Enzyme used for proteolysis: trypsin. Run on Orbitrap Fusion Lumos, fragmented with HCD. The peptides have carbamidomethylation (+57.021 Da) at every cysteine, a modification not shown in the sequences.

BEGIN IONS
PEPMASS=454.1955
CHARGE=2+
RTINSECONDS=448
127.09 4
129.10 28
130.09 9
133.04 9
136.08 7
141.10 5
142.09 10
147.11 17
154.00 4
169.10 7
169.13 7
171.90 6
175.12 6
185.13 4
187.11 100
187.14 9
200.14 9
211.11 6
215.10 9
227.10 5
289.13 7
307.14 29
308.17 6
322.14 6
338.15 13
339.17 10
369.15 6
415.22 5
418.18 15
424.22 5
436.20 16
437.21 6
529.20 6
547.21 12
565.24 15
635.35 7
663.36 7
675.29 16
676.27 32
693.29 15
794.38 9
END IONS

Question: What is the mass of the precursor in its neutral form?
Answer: 906.376 Da. Working: subtract the proton mass 1.00728 from the m/z, then multiply by 2.

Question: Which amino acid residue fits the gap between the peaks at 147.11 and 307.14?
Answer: The gap is 160.03, which matches cysteine (C) with carbamidomethylation, residue mass 160.03.

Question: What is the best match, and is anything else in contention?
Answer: DVQEECK - 95%

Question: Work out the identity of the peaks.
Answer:
* 187.11 = a2
* 676.27 = y5-17
* 307.14 = y2
* 129.10 = y1-18
* 147.11 = y1
* 675.29 = y5-18
* 418.18 = y3-18
* 693.29 = y5
* 565.24 = y4
* 338.15 = y5-18^2
* 547.21 = y4-18
* 133.04 = immonium C(cam)
* 215.10 = b2
* 130.09 = y1-17
* 289.13 = y2-18